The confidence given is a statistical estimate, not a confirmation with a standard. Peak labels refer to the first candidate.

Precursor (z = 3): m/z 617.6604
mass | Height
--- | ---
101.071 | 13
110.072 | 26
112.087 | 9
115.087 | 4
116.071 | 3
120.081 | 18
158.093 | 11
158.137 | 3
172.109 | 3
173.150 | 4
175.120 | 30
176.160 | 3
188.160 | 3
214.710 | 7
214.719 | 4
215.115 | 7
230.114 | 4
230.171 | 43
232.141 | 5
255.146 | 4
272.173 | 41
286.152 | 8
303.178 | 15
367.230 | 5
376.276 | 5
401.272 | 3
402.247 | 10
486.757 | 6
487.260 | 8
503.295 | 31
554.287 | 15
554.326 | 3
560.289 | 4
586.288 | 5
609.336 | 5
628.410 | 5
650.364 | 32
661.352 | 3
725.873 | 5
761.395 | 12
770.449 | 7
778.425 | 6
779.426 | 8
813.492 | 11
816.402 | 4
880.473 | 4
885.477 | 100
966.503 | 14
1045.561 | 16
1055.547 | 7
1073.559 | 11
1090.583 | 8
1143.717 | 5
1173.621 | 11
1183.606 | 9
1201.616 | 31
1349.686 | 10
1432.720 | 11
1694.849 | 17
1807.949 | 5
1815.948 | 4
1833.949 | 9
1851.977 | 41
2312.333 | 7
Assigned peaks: y1 +R = 175.120; y2 +G = 232.141; y3 +A = 303.178; y4 +V = 402.247; y5 +T = 503.295; y6 +F = 650.364; y7 +Q = 778.425; y9 +ST = 966.503; b6 = 770.449; b7 +D = 885.477; b8^2 +S = 486.757; b9 +T = 1073.559; b10 +Q = 1201.616; y1-NH3 = 158.093; y2-NH3 = 215.115; y3-NH3 = 286.152; y7-NH3 = 761.395; b9-H2O = 1055.547; b10-H2O = 1183.606; a9 = 1045.561; a10 = 1173.621; int TQ = 230.114; imm Q = 101.071; imm R-NH3 = 112.087; imm F = 120.081; intact tag = 230.171
Best match: [+229.1629]-GR[+14.0157]GAANDSTQFTVAGR [65%]
Measured neutral mass: 1849.959 Da

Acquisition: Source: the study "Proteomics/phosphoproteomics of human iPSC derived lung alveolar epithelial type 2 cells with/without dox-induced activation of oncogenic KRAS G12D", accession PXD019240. The biological material was derived from Homo sapiens. Recorded for this sample: strain: iPSC line with NKX2-1 GFP and SFTPC tdTomato reporters; material: iPSC-derived alveolar epithelial type 2 cells; genotype: doxycycline-inducible KRAS G12D in AAVS1; extract: whole proteome; tmt mix: doxycycline vs vehicle. Cleaved with trypsin. Spectra were acquired on Q Exactive HF-X. Multiply charged fragments may be listed at their singly charged m/z, since the data were charge-deconvoluted.